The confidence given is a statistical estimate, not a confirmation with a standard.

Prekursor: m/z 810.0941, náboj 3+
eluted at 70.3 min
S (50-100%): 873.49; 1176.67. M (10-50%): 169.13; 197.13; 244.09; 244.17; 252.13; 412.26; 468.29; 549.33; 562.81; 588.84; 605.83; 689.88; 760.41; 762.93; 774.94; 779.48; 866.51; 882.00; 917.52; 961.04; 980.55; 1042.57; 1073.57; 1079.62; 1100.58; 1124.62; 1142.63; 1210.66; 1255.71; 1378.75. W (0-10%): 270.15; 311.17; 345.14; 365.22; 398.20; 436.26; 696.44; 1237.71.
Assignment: TGADYSATLPRPAMGGSVPTLPLR (high)
Monoisotopic mass: 2427.2580 Da | Mass error: +1.0 ppm | Cleavages seen: 6 of 23 | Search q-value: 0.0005 | Protein: Nuclear receptor coactivator 3 (Ncoa3, O09000) | Residues the ladder does not order: T1-D4, T8-L9, P10-V18, P19-R24
Interpreted peaks: 345.14 b_4 | 696.44 y_6 | 774.94 y_15++ | 873.49 y_17-NH3++ | 882.00 y_17++ | 917.52 y_18++ | 961.04 y_19++ | 1042.57 y_20++

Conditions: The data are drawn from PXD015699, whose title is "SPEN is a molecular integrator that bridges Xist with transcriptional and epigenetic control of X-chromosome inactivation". Organism: Mus musculus. Conditions of this sample: material: nuclear extract; extract: GFP-trap immunoprecipitate. The sample was digested using trypsin. Instrument: Q Exactive HF-X (fragmentation by HCD).